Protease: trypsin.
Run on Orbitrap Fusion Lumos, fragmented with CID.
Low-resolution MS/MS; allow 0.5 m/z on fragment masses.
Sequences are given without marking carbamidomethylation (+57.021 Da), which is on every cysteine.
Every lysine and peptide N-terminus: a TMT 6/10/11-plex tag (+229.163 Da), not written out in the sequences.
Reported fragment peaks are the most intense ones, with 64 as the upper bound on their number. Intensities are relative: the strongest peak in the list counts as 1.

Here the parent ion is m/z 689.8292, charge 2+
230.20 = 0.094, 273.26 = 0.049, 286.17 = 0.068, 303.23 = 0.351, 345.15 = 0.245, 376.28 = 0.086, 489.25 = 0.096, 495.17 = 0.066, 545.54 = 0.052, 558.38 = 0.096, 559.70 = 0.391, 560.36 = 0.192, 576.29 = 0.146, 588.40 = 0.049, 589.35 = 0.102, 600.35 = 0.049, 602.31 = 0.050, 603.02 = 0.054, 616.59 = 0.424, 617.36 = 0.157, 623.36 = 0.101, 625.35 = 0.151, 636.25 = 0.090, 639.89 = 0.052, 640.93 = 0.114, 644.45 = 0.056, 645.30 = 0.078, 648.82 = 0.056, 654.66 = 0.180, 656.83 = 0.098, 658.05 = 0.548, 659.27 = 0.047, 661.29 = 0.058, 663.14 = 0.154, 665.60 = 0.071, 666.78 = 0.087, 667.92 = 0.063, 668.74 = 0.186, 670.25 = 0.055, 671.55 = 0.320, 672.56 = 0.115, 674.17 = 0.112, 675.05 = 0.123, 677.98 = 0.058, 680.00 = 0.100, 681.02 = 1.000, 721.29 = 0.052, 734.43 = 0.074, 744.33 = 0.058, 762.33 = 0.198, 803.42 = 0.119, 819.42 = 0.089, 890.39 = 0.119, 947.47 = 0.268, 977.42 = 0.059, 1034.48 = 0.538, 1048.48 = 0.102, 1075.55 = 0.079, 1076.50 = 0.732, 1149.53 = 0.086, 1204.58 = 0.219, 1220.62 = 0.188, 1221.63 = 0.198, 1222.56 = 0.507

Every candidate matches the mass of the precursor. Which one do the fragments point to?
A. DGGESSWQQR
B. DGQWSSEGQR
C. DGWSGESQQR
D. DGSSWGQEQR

D: DGSSWGQEQR. Totals of matched b and y ions: 11 for A, 11 for B, 9 for C and 15 for D.

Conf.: 0.99
Peak assignments: 303.23 y2, 560.36 y4, 617.36 y5, 803.42 y6, 890.39 y7, 977.42 y8, 1034.48 y9, 345.15 b1, 489.25 b3, 576.29 b4, 762.33 b5, 819.42 b6, 947.47 b7, 1076.50 b8, 1204.58 b9, 286.17 y2-NH3, 600.35 y5-NH3, 558.38 b4-H2O, 744.33 b5-H2O, 734.43 a5, 1048.48 a8, 681.02 precursor-H2O 2+